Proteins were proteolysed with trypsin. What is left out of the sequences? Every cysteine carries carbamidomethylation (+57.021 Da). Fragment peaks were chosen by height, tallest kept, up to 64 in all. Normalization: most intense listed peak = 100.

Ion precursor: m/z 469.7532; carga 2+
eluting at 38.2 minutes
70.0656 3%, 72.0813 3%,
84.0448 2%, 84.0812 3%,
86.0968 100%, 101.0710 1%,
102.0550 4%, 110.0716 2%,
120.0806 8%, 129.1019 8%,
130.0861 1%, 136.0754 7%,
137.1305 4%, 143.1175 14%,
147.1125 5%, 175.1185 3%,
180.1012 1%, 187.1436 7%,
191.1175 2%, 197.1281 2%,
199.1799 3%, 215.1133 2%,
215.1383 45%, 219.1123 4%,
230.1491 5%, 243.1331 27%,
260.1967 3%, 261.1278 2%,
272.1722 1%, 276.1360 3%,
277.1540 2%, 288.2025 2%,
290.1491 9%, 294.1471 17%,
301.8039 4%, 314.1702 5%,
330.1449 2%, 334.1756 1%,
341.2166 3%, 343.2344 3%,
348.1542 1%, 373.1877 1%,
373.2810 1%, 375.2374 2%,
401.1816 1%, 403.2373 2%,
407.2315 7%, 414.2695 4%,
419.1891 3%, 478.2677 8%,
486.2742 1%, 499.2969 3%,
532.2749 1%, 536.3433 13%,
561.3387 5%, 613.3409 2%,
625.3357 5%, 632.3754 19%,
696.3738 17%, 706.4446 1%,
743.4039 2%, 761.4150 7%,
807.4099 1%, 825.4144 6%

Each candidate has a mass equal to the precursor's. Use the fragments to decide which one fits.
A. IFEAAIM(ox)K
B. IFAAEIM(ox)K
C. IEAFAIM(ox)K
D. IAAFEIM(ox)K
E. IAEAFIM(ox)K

C
Matches (b and y ions) = 6 for A, 6 for B, 10 for C, 6 for D and 7 for E.

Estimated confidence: confident
Identified fragments: 84.0448 (Imm-E-H2O), 84.0812 (Imm-K-NH3), 86.0968 (Imm-L/I), 102.0550 (Imm-E), 120.0806 (Imm-F), 129.1019 (y1-H2O), 130.0861 (y1-NH3), 147.1125 (y1), 191.1175 (int AF-CO), 215.1383 (a2), 219.1123 (int AF), 230.1491 (y2-CH4SO), 243.1331 (b2), 261.1278 (int IM(ox)), 276.1360 (y2-H2O), 290.1491 (int AFA), 294.1471 (y2), 314.1702 (b3), 330.1449 (int EAF-H2O), 343.2344 (y3-CH4SO), 348.1542 (int EAF), 407.2315 (y3), 414.2695 (y4-CH4SO), 419.1891 (int EAFA), 478.2677 (y4), 532.2749 (b5), 561.3387 (y5-CH4SO), 625.3357 (y5), 632.3754 (y6-CH4SO), 696.3738 (y6), 761.4150 (y7-CH4SO), 807.4099 (y7-H2O), 825.4144 (y7)